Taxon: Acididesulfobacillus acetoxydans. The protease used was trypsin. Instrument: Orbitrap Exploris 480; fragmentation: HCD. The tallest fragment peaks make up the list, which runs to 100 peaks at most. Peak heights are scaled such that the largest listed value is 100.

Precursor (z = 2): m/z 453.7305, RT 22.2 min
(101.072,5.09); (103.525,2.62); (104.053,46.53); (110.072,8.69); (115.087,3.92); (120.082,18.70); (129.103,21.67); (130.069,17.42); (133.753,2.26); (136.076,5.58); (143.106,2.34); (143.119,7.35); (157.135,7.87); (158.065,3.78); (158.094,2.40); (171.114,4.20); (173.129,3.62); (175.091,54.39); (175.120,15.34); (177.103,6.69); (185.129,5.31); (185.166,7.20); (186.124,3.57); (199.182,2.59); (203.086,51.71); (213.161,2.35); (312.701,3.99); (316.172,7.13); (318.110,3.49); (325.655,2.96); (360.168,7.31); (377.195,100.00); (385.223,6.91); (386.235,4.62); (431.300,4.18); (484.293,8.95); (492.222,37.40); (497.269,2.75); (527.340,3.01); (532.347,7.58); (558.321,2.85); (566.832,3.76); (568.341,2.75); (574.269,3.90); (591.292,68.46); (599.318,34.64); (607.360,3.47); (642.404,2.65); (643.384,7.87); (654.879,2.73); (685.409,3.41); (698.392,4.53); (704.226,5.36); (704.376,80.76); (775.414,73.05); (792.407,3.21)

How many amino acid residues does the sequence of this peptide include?
The peptide is 7 residues long.

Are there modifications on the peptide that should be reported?
Yes. Present: oxidation on W6.

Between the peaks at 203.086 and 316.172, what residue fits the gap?
It works out to 113.086, which fits leucine or isoleucine (L/I) (residue mass 113.084).

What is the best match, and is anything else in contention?
MAIVDW(ox)R, probability 0.90

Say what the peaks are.
104.053 imm. M; 157.135 int(AI-CO); 158.094 y1-NH3; 175.091 a2; 175.120 y1; 185.129 int(AI); 185.166 int(IV-CO); 203.086 b2; 213.161 int(IV); 316.172 b3; 318.110 int(DW(ox)); 360.168 y2-NH3; 377.195 y2; 492.222 y3; 574.269 y4-NH3; 591.292 y4; 704.376 y5; 775.414 y6

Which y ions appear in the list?
y1, y2, y3, y4, y5 and y6.

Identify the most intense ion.
At m/z 377.195: y2, corresponding to the last 2 residues (WR), charge 1+.

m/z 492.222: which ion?
mz=492.222; ion=y3; description=the last 3 residues (DWR), charge 1+

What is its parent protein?
1,3-propanediol dehydrogenase (DEACI_0773, A0A8S0VVU0), residues 165 to 171.